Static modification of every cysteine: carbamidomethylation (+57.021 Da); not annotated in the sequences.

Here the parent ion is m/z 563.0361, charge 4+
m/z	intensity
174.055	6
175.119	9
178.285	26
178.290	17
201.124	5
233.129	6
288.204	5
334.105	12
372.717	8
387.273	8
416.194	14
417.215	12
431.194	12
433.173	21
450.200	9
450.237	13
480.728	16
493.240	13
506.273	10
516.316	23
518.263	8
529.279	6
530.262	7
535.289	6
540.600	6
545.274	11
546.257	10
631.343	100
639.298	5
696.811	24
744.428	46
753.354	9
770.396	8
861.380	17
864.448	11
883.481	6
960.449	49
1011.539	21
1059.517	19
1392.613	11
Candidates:
#1 M(ox)VEREEAVVW(diox)DILDEVIR | 90%
PTMs: oxidation on M1 and dioxidation on W10
Calculated monoisotopic mass: 2248.1045 Da
Matched intensity: 68%
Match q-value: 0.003
Protein's organism: Escherichia coli
Measured neutral mass: 2248.115 Da
Order not fixed by the main ion series: M1-A7
Peak assignments:
  175.12 y1
  288.20 y2
  334.11 int. W(diox)D
  372.72 y6 2+
  387.27 y3
  417.22 int. VVW(diox)
  431.19 b7 2+
  433.17 int. VW(diox)D
  480.73 b8 2+
  516.32 y4
  530.26 b9 2+
  546.26 int. VW(diox)DI
  631.34 y5
  639.30 b10 2+
  696.81 b11 2+
  744.43 y6
  753.35 b12 2+
  861.38 b7
  960.45 b8
  1059.52 b9
  1392.61 b11

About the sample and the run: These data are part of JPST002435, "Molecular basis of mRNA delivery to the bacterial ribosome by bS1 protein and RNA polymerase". The sample was sourced from Escherichia coli. Sample details: fraction: peptide SEC fraction 9. Digestion of the proteins employed trypsin. Peptides were fragmented with HCD and the spectra were recorded on Orbitrap Fusion Lumos.